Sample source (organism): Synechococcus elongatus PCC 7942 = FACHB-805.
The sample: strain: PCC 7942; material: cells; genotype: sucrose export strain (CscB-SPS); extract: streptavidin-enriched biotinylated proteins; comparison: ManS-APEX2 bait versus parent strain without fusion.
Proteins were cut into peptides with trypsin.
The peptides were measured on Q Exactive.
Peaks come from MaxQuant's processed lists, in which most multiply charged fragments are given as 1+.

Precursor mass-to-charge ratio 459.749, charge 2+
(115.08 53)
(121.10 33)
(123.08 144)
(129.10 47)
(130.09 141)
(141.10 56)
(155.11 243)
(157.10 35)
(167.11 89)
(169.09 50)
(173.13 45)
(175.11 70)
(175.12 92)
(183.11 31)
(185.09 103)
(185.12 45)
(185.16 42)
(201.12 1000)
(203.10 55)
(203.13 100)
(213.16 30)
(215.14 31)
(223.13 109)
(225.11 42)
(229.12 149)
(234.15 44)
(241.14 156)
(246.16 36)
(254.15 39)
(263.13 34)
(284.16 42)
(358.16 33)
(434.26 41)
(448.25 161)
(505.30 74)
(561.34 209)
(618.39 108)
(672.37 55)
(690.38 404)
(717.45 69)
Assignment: DIELTTAR (prob. 0.98)
Chemical formula: C38H67N11O15
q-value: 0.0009
Species: Synechococcus elongatus
Neutral mass: 917.483 Da
Residues the ladder does not order: D1-I2
Assignments:
(115.08 53) (?)
(121.10 33) (?)
(123.08 144) (?)
(129.10 47) (?)
(130.09 141) (?)
(141.10 56) (?)
(155.11 243) (?)
(157.10 35) (?)
(167.11 89) (?)
(169.09 50) (?)
(173.13 45) (?)
(175.11 70) (?)
(175.12 92) (y1)
(183.11 31) (?)
(185.09 103) (int TT-H2O)
(185.12 45) (?)
(185.16 42) (?)
(201.12 1000) (a2)
(203.10 55) (int TT)
(203.13 100) (?)
(213.16 30) (?)
(215.14 31) (int LT)
(223.13 109) (?)
(225.11 42) (?)
(229.12 149) (b2)
(234.15 44) (?)
(241.14 156) (?)
(246.16 36) (y2)
(254.15 39) (?)
(263.13 34) (?)
(284.16 42) (?)
(358.16 33) (b3)
(434.26 41) (?)
(448.25 161) (y4)
(505.30 74) (?)
(561.34 209) (y5)
(618.39 108) (?)
(672.37 55) (y6-H2O)
(690.38 404) (y6)
(717.45 69) (?)